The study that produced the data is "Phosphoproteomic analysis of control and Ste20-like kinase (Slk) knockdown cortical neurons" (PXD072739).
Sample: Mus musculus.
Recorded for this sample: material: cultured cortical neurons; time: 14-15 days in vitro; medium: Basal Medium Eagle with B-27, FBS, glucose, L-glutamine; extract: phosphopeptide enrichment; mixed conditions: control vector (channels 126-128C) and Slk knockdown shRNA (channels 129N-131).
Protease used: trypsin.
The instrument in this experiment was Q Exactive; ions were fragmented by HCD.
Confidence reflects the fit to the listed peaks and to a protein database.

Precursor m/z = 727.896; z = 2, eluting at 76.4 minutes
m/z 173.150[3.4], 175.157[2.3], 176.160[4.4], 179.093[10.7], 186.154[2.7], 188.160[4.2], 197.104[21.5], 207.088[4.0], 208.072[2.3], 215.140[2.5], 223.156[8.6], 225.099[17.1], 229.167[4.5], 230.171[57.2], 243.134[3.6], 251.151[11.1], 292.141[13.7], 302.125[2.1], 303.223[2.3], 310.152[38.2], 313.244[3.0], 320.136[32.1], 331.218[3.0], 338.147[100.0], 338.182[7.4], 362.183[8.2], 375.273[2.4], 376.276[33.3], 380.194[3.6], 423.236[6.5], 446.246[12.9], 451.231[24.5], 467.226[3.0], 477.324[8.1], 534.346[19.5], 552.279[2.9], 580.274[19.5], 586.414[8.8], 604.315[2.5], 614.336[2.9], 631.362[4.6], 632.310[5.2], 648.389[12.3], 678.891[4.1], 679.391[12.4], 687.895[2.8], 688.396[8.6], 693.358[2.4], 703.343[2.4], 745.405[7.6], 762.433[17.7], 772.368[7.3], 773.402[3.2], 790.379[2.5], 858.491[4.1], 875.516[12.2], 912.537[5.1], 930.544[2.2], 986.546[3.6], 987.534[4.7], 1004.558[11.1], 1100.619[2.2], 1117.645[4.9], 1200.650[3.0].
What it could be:
1) [+42.0106]-ASHLELNNGTK[+229.1629]	very strong, 99%
Monoisotopic mass: 1453.7728 Da | Share of listed intensity explained: 78% | Bond coverage: 8 of 10 | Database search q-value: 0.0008 | Protein match: Aldo-keto reductase family 1 member B1 (Akr1b1, P45376) | Order not shown by the fragments: A1-H3
Annotation: y1 at 376.276; y2 at 477.324; y3 at 534.346; y4 at 648.389; y5 at 762.433; y6 at 875.516; y7 at 1004.558; y8 at 1117.645; b3 at 338.147; b4 at 451.231; b5 at 580.274; b6 at 693.358; y4-NH3 at 631.362; y5-NH3 at 745.405; y6-NH3 at 858.491; y7-H2O at 986.546; y7-NH3 at 987.534; y8-NH3 at 1100.619; b3-H2O at 320.136; b7-NH3 at 790.379; a3 at 310.152; a4 at 423.236; a5 at 552.279; internal SH-CO at 197.104; internal SH-H2O at 207.088; internal LE-CO at 215.140; internal HL-CO at 223.156; internal SH at 225.099; internal LE at 243.134; internal HL at 251.151; internal SHL at 338.182; internal HLE-H2O at 362.183; internal HLE at 380.194; internal SHLE at 467.226; tag ion at 230.171